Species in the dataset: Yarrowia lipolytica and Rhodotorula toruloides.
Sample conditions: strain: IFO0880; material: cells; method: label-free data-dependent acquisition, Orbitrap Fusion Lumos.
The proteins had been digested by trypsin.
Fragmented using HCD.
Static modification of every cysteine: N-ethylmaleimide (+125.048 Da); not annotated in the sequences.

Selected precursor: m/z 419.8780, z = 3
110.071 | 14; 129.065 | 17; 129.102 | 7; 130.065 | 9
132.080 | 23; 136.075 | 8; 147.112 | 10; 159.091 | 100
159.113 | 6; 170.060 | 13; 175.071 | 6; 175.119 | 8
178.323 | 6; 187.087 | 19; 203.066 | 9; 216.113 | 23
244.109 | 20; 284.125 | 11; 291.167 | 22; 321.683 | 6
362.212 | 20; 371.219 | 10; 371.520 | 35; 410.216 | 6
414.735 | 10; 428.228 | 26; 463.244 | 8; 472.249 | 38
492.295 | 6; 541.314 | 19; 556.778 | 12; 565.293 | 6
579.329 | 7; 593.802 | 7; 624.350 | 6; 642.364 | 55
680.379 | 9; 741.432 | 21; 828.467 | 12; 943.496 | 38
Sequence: AGWN[+0.9840]SVTLHSGK (99%)
Theoretical neutral mass: 1256.6150 Da | Error: -2.2 ppm | Intensity explained: 77% | Bond coverage: 10 of 11 | Residues the ladder does not order: S10-G11
Interpreted peaks: 147.11 -> y1, 291.17 -> y3, 428.23 -> y4, 541.31 -> y5, 642.36 -> y6, 321.68 -> y6++, 741.43 -> y7, 371.22 -> y7++, 828.47 -> y8, 414.74 -> y8++, 943.50 -> y9, 472.25 -> y9++, 565.29 -> y10++, 593.80 -> y11++, 129.07 -> b2, 129.10 -> y1-H2O, 410.22 -> y4-H2O, 624.35 -> y6-H2O, 362.21 -> y7-H2O++, 463.24 -> y9-H2O++, 556.78 -> y10-NH3++, 175.07 -> internal-N[+0.9840]S-CO, 203.07 -> internal-N[+0.9840]S, 216.11 -> internal-GW-CO, 244.11 -> internal-GW, 110.07 -> imm. H, 159.09 -> imm. W